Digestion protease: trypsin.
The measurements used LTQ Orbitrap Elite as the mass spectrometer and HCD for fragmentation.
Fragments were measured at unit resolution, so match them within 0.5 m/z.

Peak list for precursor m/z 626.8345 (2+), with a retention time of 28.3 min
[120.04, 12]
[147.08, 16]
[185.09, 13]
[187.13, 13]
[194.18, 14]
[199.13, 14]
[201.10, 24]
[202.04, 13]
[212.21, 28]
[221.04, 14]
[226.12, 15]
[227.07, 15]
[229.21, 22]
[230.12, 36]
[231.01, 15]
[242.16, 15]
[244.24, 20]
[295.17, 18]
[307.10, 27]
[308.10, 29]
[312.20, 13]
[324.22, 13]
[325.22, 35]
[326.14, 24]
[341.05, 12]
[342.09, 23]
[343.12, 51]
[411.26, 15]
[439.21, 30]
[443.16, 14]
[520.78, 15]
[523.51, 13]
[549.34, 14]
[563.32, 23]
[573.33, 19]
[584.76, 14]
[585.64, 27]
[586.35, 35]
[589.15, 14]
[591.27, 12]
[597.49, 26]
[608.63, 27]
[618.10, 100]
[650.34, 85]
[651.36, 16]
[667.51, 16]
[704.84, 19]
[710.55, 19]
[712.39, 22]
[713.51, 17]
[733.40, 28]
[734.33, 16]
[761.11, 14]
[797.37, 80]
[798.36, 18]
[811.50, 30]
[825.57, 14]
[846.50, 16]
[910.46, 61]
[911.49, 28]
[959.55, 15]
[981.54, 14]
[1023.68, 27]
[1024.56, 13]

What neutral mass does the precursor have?
Neutral mass = 2 × (m/z − 1.00728) = 1251.654 Da.

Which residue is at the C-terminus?
Lysine (K).

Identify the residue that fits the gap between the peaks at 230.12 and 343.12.
Measured gap 113.00 versus residue mass 113.08: a match to leucine or isoleucine (L/I).

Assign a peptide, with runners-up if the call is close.
QTILFSATM(+15.99)PK (firm, 99%)

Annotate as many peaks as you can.
p-H2O^2+ (618.10), y6 (650.34), y7 (797.37), y8 (910.46), b3 (343.12), b2 (230.12), b3-H2O (325.22), b5-NH3 (586.35), b4-NH3 (439.21), y8 isotope (911.49), y9 (1023.68), y5 (563.32), y2 (244.24), y7 isotope (798.36), y6 isotope (651.36), y1 (147.08), y2-H2O (226.12), a9 (981.54), y9 isotope (1024.56), immonium F (120.04)

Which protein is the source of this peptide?
ATP-dependent RNA helicase CshA (Ccel_2488, B8I651, Ruminiclostridium cellulolyticum), residues 180 to 190.

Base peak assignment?
The ion observed at m/z 618.10 is p-H2O^2+. It represents the whole peptide after loss of water.

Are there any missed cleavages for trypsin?
None.

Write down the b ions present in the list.
b2 and b3.